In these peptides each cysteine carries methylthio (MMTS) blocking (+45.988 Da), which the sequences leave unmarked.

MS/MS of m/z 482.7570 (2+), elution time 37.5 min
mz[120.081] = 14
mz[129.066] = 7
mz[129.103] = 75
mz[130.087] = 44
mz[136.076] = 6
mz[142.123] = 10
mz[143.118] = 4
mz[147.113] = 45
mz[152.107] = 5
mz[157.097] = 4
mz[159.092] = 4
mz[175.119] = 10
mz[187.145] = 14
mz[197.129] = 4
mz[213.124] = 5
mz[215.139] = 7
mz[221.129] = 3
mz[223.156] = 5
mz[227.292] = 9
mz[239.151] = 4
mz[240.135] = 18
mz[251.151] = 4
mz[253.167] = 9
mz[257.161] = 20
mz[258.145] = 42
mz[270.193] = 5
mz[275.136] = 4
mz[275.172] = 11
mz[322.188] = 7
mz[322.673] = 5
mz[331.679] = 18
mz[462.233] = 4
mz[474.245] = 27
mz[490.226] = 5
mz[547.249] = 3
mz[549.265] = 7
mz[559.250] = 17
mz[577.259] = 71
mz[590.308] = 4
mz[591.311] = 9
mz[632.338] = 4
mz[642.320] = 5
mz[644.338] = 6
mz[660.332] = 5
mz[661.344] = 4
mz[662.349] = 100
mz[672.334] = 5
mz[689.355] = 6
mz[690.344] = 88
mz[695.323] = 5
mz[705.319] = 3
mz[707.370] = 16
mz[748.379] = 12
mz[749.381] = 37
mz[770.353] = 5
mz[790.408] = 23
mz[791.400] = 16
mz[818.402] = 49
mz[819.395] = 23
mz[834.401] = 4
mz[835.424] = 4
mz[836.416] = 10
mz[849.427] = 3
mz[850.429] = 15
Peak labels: 147.113 -> y1, 275.172 -> y2, 695.323 -> y6, 270.193 -> b2, 490.226 -> b4, 577.259 -> b5, 690.344 -> b6, 818.402 -> b7, 129.103 -> y1-H2O, 130.087 -> y1-NH3, 257.161 -> y2-H2O, 258.145 -> y2-NH3, 834.401 -> y7-NH3, 253.167 -> b2-NH3, 559.250 -> b5-H2O, 672.334 -> b6-H2O, 462.233 -> a4, 549.265 -> a5, 662.349 -> a6, 790.408 -> a7, 474.245 -> prec-NH3(2+)
Ranking:
* LRCASIQK - firm, 99%
Formula: C39H73N13O11S2
Theoretical neutral mass: 963.4994 Da
Error: +0.1 ppm
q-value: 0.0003
Protein match: Albumin (ALB, P02769)
Protein positions: 221-228
Protein's organism: Bos taurus
Order taken from the database: L1-R2, C3-A4

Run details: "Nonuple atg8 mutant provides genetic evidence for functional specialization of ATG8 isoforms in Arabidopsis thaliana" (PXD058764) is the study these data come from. Origin (species): Arabidopsis thaliana. The sample: strain: Col-0; material: seedlings, 7-day-old; extract: streptavidin pull-down of biotinylated proteins, on-bead trypsin digest. Proteins were subjected to digestion with trypsin. The instrument was Orbitrap Exploris 480, and the fragmentation method was HCD.